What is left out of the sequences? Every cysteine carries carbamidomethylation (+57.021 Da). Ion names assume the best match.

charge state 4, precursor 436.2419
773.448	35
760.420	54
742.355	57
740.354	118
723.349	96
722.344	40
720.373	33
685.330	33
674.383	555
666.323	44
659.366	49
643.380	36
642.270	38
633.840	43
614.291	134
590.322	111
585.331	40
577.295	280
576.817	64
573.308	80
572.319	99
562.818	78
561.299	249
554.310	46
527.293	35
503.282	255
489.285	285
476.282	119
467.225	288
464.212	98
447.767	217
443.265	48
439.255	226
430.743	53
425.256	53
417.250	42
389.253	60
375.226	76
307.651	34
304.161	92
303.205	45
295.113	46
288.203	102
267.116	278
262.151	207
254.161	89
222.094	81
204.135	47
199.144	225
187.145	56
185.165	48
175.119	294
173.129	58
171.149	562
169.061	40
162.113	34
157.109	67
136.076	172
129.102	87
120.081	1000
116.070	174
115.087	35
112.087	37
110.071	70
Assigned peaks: 112.087 is imm. R-NH3, 120.081 is imm. F, 157.109 is y1-H2O, 175.119 is y1, 254.161 is b2, 288.203 is y2, 375.226 is b6^2+, 389.253 is y3, 430.743 is b7-NH3^2+, 439.255 is b7^2+, 476.282 is y4, 503.282 is b8^2+, 527.293 is internal LREQ, 572.319 is y5-H2O, 576.817 is b9^2+, 590.322 is y5, 633.840 is b10^2+, 720.373 is y6-NH3
Rank 1: RPPLREQQFNSTIR
Probability: 0.99
Modified residues: none | Error: +0.1 ppm | Matched intensity: 33% | Bonds covered: 9 of 13 | Termini: one end was not made by the enzyme | Order taken from the database: R1-P2, P3-E6

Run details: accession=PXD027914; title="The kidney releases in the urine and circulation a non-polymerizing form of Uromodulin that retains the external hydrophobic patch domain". Source species: Homo sapiens. Conditions of this sample: material: urine; method: Orbitrap Exploris 480, FAIMS 3 compensation voltages, 180 min gradient. Digestion of the proteins employed trypsin. Precursors were fragmented using HCD.